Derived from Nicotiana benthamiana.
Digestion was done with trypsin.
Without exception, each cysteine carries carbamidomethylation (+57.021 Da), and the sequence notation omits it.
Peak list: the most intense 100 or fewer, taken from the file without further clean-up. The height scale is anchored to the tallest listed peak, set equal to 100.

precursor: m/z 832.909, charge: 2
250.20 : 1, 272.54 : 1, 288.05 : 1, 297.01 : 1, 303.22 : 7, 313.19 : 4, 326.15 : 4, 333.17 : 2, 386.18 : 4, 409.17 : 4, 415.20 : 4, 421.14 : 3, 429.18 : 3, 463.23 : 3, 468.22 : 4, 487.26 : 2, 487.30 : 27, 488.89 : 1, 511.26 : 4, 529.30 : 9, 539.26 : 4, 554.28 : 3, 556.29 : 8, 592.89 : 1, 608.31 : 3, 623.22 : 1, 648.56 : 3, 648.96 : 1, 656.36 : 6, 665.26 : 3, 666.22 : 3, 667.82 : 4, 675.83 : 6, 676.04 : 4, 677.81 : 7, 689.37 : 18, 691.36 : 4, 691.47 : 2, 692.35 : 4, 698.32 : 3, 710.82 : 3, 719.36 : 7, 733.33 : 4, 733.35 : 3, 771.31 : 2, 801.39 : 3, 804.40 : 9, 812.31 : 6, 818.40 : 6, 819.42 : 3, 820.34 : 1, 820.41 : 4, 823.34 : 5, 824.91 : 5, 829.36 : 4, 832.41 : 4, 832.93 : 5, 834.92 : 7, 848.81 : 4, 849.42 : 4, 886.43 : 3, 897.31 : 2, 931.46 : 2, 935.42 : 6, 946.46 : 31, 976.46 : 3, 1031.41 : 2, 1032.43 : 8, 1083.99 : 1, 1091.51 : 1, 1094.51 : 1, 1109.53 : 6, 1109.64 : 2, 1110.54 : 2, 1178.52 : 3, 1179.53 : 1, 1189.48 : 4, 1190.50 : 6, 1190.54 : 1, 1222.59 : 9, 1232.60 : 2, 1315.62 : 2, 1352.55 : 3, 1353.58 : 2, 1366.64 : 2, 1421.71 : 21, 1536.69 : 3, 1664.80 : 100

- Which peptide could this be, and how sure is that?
  GWAQLYQESDPSRK
Confidence: almost certain, 99%

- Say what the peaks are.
  303.22: y2
487.30: y4
689.37: y6
818.40: y7
946.46: y8
1109.53: y9
1222.59: y10
675.83: y11(2+)
1421.71: y12
804.40: y13(2+)
556.29: b5
719.36: b6
976.46: b8
1178.52: b10
801.39: y7-NH3
1091.51: y9-H2O
539.26: b5-NH3
691.36: a6
313.19: AQL internal
1110.54: y9 isotope
1179.53: b10 isotope

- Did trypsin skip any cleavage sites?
  1 altogether: after R13.

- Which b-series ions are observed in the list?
  b5, b6, b8 and b10.